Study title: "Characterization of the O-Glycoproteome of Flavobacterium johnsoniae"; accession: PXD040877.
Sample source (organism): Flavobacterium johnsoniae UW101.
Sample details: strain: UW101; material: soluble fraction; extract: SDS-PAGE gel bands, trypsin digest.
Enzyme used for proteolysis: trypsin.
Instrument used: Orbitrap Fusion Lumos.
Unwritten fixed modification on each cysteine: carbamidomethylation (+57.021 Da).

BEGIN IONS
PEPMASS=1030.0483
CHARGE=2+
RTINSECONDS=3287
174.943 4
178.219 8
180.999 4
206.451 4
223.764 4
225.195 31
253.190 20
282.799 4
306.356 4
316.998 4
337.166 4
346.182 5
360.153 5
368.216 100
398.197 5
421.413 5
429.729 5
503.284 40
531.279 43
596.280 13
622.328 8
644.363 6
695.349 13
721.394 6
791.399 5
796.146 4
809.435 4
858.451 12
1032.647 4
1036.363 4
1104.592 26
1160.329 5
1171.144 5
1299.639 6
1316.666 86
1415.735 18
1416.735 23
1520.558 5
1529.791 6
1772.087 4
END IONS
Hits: {"[Delta:H(2)C(2)]-LLDYIVPDFVHVLYNGR": "90%"}
Modified residues: an acetaldehyde adduct on the N-terminus | Theoretical neutral mass: 2058.0938 Da | Precursor error: -5.7 ppm | Explained intensity: 82% | Organism: Flavobacterium johnsoniae | Observed mass: 2058.082 Da | Stretches of unproven order: L1-L2, P7-D8, F9-V10, L13-Y14, N15-R17
Fragment matches:
225.20 a2+
253.19 b2+
346.18 y3+
360.15 internal PDF
368.22 b3+
503.28 a4+
531.28 b4+
596.28 internal PDFVH
622.33 y5+
644.36 b5+
695.35 internal PDFVHV
721.39 y6+
858.45 y7+
1104.59 y9+
1299.64 y11-NH3+
1316.67 y11+
1415.74 y12+
1416.74 y12+ isotope